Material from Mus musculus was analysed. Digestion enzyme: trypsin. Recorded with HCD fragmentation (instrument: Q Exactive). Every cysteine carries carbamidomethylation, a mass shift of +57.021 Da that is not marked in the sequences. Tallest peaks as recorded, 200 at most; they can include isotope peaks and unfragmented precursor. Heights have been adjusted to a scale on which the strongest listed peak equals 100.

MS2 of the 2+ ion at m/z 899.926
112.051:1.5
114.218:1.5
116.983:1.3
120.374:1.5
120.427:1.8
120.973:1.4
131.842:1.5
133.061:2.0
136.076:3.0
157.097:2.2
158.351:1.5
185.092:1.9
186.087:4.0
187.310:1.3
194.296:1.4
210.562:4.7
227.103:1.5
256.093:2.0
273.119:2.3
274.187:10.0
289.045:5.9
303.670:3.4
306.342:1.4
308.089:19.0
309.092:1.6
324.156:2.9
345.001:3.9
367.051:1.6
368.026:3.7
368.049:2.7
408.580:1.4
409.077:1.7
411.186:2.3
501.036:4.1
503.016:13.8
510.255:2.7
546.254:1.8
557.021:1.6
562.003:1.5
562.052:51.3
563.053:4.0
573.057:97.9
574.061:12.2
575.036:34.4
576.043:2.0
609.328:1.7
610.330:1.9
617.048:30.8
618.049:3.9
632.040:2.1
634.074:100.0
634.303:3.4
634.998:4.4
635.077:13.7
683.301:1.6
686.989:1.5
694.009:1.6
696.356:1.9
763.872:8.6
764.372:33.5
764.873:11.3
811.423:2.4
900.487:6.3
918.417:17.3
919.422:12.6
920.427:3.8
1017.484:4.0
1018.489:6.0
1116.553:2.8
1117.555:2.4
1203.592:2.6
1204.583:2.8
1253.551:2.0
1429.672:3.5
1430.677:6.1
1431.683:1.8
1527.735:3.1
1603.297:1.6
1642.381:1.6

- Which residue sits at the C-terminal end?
  Arginine (R).

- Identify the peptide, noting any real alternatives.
  GQSPPESVVPEESSDVR (0.99)

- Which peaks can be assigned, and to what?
  186.09: b2, 256.09: b3-NH3, 273.12: b3, 274.19: y2, 546.25: y5-NH3, 683.30: b7, 763.87: y14 2+, 918.42: y8, 919.42: y8 isotope, 920.43: y8 2nd isotope, 1017.48: y9, 1116.55: y10, 1117.56: y10 isotope, 1203.59: y11, 1429.67: y13

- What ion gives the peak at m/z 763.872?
  m/z 763.872: y14 2+, the last 14 residues (PPESVVPEESSDVR), charge 2+.